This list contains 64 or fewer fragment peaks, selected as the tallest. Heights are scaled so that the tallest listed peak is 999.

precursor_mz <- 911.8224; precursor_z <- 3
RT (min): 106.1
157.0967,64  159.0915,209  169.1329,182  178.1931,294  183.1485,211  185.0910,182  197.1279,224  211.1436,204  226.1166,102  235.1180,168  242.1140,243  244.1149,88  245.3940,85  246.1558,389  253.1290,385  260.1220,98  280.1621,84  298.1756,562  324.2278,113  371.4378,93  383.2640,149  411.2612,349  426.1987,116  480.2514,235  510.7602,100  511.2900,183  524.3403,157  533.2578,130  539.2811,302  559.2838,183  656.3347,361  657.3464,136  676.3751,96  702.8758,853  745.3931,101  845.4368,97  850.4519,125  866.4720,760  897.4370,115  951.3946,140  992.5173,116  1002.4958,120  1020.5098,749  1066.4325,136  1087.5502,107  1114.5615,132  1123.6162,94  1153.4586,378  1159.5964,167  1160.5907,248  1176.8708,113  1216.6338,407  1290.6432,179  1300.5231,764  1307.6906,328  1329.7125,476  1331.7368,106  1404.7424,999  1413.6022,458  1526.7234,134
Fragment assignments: y2+ +AR 246.1558; y5+ +TPD 559.2838; y6+ +P 656.3347; y8+ +PL 866.4720; y11+ +SGL 1123.6162; y13+ +PS 1307.6906; y14+ +P 1404.7424; y14++ 702.8758; b5+ 480.2514; b7+ +PV 676.3751; b11+ 1020.5098; b11++ 510.7602; b13+ +PV 1216.6338; b14+ +I 1329.7125; b8-H2O+ 745.3931; b11-H2O+ 1002.4958; a11+ 992.5173; internal PV-CO 169.1329; internal IP-CO 183.1485; internal PV 197.1279; internal IP 211.1436; internal GAP 226.1166; internal LPL 324.2278; internal PPSSG 426.1987; internal PPSSGL 539.2811
Best candidate: AALHSPVSEGAPVIPPSSGLPLPTPDAR
Chance of being right: 0.90
Modifications: none; Theoretical neutral mass: 2732.4497 Da; From protein: Sphingosine kinase 2 (SPHK2, Q9NRA0); Position in protein: 480-507; Measured neutral mass: 2732.445 Da
Probably co-isolated: SPLIIFSDC[+57.0215]DMNNAVK/2 at m/z 912.44, with b2+ 185.0910; b3+ 298.1756; b4+ 411.2612; b5+ 524.3403; y8+ 951.3946; y9+ 1066.4325; y10+ 1153.4586; y11+ 1300.5231

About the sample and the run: Sample source (organism): Homo sapiens. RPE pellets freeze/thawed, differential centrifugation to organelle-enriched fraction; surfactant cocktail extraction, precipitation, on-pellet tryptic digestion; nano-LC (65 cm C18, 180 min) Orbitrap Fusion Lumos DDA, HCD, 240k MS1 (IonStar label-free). Recorded for this sample: material: retinal pigment epithelium, organelle-enriched fraction; clinical group: early AMD (Minnesota Grading System stage 2). Proteins were proteolysed with trypsin. Tandem mass spectra were obtained on Orbitrap Fusion Lumos.